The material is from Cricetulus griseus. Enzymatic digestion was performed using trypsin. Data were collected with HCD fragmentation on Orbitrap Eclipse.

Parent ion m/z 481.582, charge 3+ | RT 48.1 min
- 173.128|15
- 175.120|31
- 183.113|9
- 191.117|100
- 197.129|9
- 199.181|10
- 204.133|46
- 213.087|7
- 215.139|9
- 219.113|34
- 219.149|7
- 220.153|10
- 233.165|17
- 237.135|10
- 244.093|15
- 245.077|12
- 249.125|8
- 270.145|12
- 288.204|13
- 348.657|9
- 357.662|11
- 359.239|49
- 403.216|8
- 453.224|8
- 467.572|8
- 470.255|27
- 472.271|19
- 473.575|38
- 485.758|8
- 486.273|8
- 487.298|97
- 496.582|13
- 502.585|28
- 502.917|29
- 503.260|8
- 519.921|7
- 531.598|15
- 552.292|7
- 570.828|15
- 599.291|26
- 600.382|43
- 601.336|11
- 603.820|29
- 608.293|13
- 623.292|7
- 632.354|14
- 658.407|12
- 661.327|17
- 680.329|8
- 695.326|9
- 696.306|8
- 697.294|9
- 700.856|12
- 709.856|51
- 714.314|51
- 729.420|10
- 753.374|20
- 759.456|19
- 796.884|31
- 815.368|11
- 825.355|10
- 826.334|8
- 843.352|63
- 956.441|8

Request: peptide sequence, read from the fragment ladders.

Precursor at m/z 481.582 and 3+, hence neutral mass 1441.724 Da.

y ions read from the C-terminal end; the starting point is water plus a proton (19.018):
y1 175.120: +156.102 = R
y2 288.204: +113.084 = L/I
y3 359.239: +71.035 = A
y4 487.298: +128.059 = Q
y5 600.382: +113.084 = L/I
y6 729.420: +129.038 = E
From the final y ion to the whole peptide (MH+): 713.31 = a gap, not read here

Reading from the N-terminal end, the b series starts at a proton (1.007):
b(n) 470.255: +469.248 = a gap, not read here
b(n) 599.291: +129.036 = E
b(n) 714.314: +115.023 = D
b(n) 843.352: +129.038 = E
b(n) 956.441: +113.089 = L/I

Putting the steps together: [469.248]EDELQALR. This is not a full sequence. Each L may be isoleucine.

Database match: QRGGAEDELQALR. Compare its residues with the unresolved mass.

469.248: QRGGA, 469.240 by calculation
Whole peptide: calculated 1441.727 Da, measured 1441.724.

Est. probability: 0.99
Matched peaks:
y_4+: 487.298
b_8+: 843.352
b_7+: 714.314
y_3+: 359.239
y_5+: 600.382
y_1+: 175.120
b_5+: 470.255
b_6+: 599.291
y_2+: 288.204
a_8+: 815.368
b_7++: 357.662
y_6+: 729.420
b_8-H2O+: 825.355
b_7-H2O++: 348.657
b_7-NH3+: 697.294
b_7-H2O+: 696.306
b_8-NH3+: 826.334
b_9+: 956.441
b_5-NH3+: 453.224